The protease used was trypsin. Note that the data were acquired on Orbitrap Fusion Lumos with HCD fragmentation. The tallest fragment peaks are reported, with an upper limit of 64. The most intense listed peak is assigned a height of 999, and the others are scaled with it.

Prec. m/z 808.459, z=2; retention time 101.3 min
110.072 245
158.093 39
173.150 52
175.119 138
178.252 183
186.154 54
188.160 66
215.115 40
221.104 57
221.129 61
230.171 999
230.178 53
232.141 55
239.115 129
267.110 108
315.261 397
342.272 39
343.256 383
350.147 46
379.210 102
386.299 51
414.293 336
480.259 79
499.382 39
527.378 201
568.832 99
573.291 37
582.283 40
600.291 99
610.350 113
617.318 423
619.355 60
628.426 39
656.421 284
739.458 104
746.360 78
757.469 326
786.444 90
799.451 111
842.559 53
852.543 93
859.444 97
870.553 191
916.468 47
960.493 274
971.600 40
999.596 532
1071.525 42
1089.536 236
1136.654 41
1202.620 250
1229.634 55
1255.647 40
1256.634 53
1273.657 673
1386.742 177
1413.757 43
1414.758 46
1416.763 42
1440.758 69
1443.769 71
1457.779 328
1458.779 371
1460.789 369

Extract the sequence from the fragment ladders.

Taking the precursor at m/z 808.459 with its charge of 2+, we get a neutral mass of 1614.903 Da.

Stepping through the y ions from the C-terminus, beginning from water plus a proton (19.018):
y1 175.119: +156.101 = R
y2 232.141: +57.022 = G
y3 379.210: +147.069 = F
y4 480.259: +101.049 = T
y5 617.318: +137.059 = H
y6 746.360: +129.042 = E
y7 859.444: +113.084 = L/I
y8 960.493: +101.049 = T
y9 1089.536: +129.043 = E
y10 1202.620: +113.084 = L/I
y11 1273.657: +71.037 = A
Between the last y ion and the whole peptide (MH+): 342.25 = L/I with the terminal +229.16

With a proton (1.007) as the starting point, the b ladder from the N-terminus reads:
b1 343.256: +342.249 = L/I with the terminal +229.16
b2 414.293: +71.037 = A
b3 527.378: +113.085 = L/I
b4 656.421: +129.043 = E
b5 757.469: +101.048 = T
b6 870.553: +113.084 = L/I
b7 999.596: +129.043 = E
b8 1136.654: +137.058 = H

Match = (+229.16)-IALETIEHTFGR, mass (calc.) = 1614.893 Da. The masses do not tell L from I, so that choice is not read from the ladders.

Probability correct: 99%
Matched peaks: imm H (110.072) | y1-NH3 (158.093) | y1 (175.119) | y2-NH3 (215.115) | int(HT-H2O) (221.104) | cleaved tag (230.171) | y2 (232.141) | int(HT) (239.115) | int(EH) (267.110) | a1 (315.261) | b1 (343.256) | y3 (379.210) | a2 (386.299) | b2 (414.293) | y4 (480.259) | a3 (499.382) | b3 (527.378) | b8++ (568.832) | y5-NH3 (600.291) | b9-H2O++ (610.350) | y5 (617.318) | b9++ (619.355) | a4 (628.426) | b4 (656.421) | b5-H2O (739.458) | y6 (746.360) | b5 (757.469) | parent-H2O++ (799.451) | a6 (842.559) | b6-H2O (852.543) | y7 (859.444) | b6 (870.553) | y8 (960.493) | a7 (971.600) | b7 (999.596) | y9-H2O (1071.525) | y9 (1089.536) | b8 (1136.654) | y10 (1202.620) | y11-H2O (1255.647) | y11-NH3 (1256.634) | y11 (1273.657)